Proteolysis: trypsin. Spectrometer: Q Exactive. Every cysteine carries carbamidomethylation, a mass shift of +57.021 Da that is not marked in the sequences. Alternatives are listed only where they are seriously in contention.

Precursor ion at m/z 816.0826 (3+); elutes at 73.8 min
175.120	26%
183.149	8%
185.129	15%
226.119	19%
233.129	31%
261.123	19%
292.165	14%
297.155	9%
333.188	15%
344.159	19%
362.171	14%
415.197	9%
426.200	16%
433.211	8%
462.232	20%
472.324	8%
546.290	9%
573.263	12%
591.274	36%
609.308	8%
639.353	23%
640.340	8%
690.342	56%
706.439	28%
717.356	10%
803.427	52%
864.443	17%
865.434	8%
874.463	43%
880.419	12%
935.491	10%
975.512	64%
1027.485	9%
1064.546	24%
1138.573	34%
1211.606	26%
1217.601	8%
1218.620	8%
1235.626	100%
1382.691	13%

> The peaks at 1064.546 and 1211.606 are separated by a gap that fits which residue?
The spacing of 147.060 matches phenylalanine (F), whose residue mass is 147.068.

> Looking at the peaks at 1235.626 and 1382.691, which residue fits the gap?
That is a gap of 147.065, so it matches phenylalanine (F) (residue mass 147.068).

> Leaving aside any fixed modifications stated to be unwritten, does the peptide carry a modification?
No.

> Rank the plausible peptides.
* ALYKYPQAEFPYTALVEESAR (very strong)

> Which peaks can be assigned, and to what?
1235.626 (y11), 975.512 (y9), 690.342 (y6), 803.427 (y7), 874.463 (y8), 591.274 (y5), 1138.573 (y10), 233.129 (internal-YP-CO), 175.120 (y1), 1211.606 (b10), 1064.546 (b9), 639.353 (b5), 462.232 (y4), 344.159 (internal-PYT-H2O), 226.119 (internal-PQ), 261.123 (internal-YP), 426.200 (internal-PQAE), 185.129 (b2), 333.188 (y3), 362.171 (internal-PYT), 292.165 (internal-YK), 1382.691 (y12), 573.263 (y5-H2O), 935.491 (b8), 297.155 (internal-PQA), 546.290 (internal-PYTAL), 433.211 (internal-PYTA), 609.308 (y11-H2O++)

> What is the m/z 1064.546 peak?
Identity of m/z 1064.546: b9 - the first 9 residues (ALYKYPQAE), charge 1+.

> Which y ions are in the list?
y1, y3, y4, y5, y6, y7, y8, y9, y10, y11 and y12.